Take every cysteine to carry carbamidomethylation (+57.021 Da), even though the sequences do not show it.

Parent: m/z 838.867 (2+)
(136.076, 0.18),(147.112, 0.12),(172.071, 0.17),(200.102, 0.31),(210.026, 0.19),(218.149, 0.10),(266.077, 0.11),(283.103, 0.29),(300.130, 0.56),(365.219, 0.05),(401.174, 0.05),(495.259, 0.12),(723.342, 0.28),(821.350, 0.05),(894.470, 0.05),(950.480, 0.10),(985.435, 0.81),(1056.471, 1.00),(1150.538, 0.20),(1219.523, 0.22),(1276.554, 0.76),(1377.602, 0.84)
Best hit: NGQTGYAFDNNGGYAK - 0.99
PTMs: none
Share of listed intensity explained: 85%
Bonds covered: 10 of 15
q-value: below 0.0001
Source protein: Outer-membrane porin E (oprE, Q88R99)
Protein's organism: Pseudomonas putida
Order not shown by the fragments: N1-G2, F8-D9, G12-Y14
Assigned peaks: y(1) (147.112), y(2) (218.149), y(5) (495.259), y(7) (723.342), y(9) (985.435), y(10) (1056.471), y(11) (1219.523), y(12) (1276.554), y(13) (1377.602), b(2) (172.071), b(3) (300.130), b(4) (401.174), b(3)-NH3 (283.103), b(8)-H2O (821.350), Y immonium (136.076)

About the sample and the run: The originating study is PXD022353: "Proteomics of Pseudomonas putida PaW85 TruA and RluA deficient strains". Organism(s): Pseudomonas putida KT2440. Sample conditions: strain: PaW85 (KT2440 isogenic); material: whole cells; genotype: rluA deletion; medium: M9 glucose + casamino acids; time: mid-log phase. Proteolysis: trypsin. Tandem mass spectra were obtained on LTQ Orbitrap XL.